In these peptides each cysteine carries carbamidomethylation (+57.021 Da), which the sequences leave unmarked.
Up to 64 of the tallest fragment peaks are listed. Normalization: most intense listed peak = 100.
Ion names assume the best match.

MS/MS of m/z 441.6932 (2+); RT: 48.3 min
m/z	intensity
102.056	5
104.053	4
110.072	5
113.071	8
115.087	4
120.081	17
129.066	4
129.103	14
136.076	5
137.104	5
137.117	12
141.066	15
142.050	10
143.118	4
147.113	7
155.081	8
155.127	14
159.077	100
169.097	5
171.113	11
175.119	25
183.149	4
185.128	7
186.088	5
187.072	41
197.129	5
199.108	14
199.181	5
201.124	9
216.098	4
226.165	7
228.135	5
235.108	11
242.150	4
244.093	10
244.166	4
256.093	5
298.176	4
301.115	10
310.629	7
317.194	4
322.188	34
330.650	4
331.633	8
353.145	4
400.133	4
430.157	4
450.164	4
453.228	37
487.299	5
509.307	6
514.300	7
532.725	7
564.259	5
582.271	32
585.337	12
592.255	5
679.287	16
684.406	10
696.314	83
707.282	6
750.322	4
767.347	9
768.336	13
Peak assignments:
m/z 159.077: a2
m/z 696.314: y5
m/z 187.072: b2
m/z 453.228: y3
m/z 322.188: y2
m/z 582.271: y4
m/z 175.119: y1
m/z 120.081: immonium F
m/z 679.287: y5-17
m/z 301.115: b3
m/z 244.093: int(NE)
m/z 767.347: y6
m/z 564.259: y4-18
m/z 186.088: int(AN)
m/z 102.056: immonium E
m/z 750.322: y6-17
m/z 216.098: int(NE-28)
m/z 104.053: immonium M
m/z 430.157: b4
Ranked matches:
  N[Deamidated]ANEMFR (99%)
Elemental formula: C36H55N11O13S
Calculated monoisotopic mass: 881.3702 Da
Mass error: +1.9 ppm
Backbone bonds with an ion: 6 of 6
Source protein: Cytoplasmic dynein 1 heavy chain 1 (DYNC1H1, Q14204)
Position in protein: 577-583
Taxon: Homo sapiens
Residues the ladder does not order: none

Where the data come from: Species: Homo sapiens. Sample details: material: cells; strain: 143B.TK- and its rho0 derivative (mixed); method: SILAC labelling, Q Exactive; silac mix: rho0 cells versus parental 143B.TK- cells. enzyme=trypsin. Ion dissociation was performed by HCD.